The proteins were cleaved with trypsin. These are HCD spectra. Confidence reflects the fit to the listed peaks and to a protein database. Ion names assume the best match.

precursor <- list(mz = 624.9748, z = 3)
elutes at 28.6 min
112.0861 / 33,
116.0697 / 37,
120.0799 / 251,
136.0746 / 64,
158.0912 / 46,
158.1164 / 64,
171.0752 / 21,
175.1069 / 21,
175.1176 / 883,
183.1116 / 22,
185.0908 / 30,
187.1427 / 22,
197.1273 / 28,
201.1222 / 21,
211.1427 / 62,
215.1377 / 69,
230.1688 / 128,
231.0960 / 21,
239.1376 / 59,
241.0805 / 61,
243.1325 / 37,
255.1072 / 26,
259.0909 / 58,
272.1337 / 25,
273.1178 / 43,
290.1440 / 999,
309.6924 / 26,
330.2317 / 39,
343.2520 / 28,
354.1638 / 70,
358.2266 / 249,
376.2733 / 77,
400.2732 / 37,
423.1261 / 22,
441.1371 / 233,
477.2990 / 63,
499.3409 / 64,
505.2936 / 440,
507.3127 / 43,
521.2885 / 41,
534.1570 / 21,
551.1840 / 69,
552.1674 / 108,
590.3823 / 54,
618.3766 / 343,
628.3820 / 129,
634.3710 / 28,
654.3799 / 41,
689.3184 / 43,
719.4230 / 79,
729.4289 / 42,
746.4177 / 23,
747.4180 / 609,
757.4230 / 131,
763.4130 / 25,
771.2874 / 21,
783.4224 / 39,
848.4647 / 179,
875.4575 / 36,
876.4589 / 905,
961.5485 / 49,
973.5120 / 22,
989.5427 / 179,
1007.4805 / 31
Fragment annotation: 175.1176 -> y1+ | 290.1440 -> y2+ | 441.1371 -> y3+ | 771.2874 -> y6+ | 358.2266 -> b1+ | 505.2936 -> b2+ | 618.3766 -> b3+ | 747.4180 -> b4+ | 876.4589 -> b5+ | 989.5427 -> b6+ | 158.0912 -> y1-NH3+ | 272.1337 -> y2-H2O+ | 273.1178 -> y2-NH3+ | 423.1261 -> y3-H2O+ | 551.1840 -> y4-H2O+ | 552.1674 -> y4-NH3+ | 330.2317 -> a1+ | 477.2990 -> a2+ | 590.3823 -> a3+ | 719.4230 -> a4+ | 848.4647 -> a5+ | 961.5485 -> a6+ | 187.1427 -> int. LT-CO | 197.1273 -> int. LT-H2O | 215.1377 -> int. LT | 231.0960 -> int. EE-CO | 241.0805 -> int. EE-H2O | 243.1325 -> int. LE | 259.0909 -> int. EE | 112.0861 -> immonium R-NH3 | 120.0799 -> immonium F | 230.1688 -> cleaved tag
Peptide call: [+229.1629]-QFLEELLTTQC[+47.9847]DR, probability 90%
Mods: a TMT 6/10/11-plex tag on the N-terminus and trioxidation on C11; Precursor error: -6.0 ppm; Explained intensity: 82%; Cleavages seen: 10 of 12; Observed mass: 1871.903 Da; Residues whose order the peaks leave open: T8-Q10